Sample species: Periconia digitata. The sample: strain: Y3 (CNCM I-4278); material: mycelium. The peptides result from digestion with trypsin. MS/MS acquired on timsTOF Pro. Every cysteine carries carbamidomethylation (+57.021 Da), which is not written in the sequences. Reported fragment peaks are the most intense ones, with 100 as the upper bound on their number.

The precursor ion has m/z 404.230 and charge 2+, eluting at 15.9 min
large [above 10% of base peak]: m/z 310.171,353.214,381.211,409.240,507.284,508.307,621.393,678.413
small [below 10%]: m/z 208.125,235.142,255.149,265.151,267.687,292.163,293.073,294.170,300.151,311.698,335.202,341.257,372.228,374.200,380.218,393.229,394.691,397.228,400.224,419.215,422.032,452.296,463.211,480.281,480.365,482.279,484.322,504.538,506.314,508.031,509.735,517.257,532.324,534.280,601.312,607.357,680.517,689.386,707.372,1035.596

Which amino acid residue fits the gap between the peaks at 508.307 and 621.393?
The residue matching the gap of 113.086 is leucine or isoleucine (L/I), residue mass 113.084.

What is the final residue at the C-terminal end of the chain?
K (lysine).

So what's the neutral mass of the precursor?
The calculation (m/z − 1.00728) × 2 returns 806.445 Da.

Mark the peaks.
310.171 (y2), 409.240 (y3), 508.307 (y4), 621.393 (y5), 678.413 (y6), 300.151 (b3), 292.163 (y2-H2O), 381.211 (b4-H2O), 480.281 (b5-H2O)

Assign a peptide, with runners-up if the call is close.
EGIVVYK
Certainty: 0.99

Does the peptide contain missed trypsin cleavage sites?
None were missed.

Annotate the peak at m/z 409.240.
At m/z 409.240 the ion is y3, which denotes the last 3 residues (VYK), charge 1+.

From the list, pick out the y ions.
y2, y3, y4, y5 and y6.

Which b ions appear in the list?
b3.